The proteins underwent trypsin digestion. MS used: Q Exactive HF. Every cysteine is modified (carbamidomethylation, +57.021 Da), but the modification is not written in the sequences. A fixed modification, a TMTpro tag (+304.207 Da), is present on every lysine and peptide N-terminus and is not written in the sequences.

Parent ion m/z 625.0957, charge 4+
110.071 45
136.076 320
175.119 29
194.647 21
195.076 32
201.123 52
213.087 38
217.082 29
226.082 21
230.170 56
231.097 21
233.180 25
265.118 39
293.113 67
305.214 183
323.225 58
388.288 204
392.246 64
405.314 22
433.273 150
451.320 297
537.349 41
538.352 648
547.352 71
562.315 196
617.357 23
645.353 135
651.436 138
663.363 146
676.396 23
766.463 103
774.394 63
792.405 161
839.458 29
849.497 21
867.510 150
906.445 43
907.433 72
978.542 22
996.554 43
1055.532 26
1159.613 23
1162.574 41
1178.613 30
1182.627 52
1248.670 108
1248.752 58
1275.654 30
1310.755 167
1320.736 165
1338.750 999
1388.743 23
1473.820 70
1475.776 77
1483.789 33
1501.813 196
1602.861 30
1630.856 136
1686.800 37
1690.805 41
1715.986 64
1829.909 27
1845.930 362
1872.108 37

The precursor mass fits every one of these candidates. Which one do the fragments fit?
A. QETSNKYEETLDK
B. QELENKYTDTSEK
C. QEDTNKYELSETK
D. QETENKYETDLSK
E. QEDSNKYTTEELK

D, QETENKYETDLSK.

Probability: 99%
Marked peaks: 1338.75 b6 | 538.35 y2 | 136.08 immonium Y | 451.32 y1 | 1501.81 b7 | 562.32 b2 | 305.21 cleaved tag | 1310.76 a6 | 1320.74 b6-H2O | 792.41 b4 | 433.27 b1 | 867.51 y5 | 663.36 b3 | 651.44 y3 | 1630.86 b8 | 645.35 b3-H2O | 766.46 y4 | 547.35 internal NK | 1473.82 a7 | 293.11 internal YE | 774.39 b4-H2O | 201.12 internal LS | 996.55 y6 | 906.45 b5 | 265.12 internal YE-CO | 213.09 internal ET-H2O | 1602.86 a8 | 839.46 internal ENKY | 217.08 internal TD | 1829.91 b10-NH3 | 1159.61 y7 | 676.40 internal ENK | 978.54 y6-H2O | 849.50 y5-H2O | 231.10 internal ET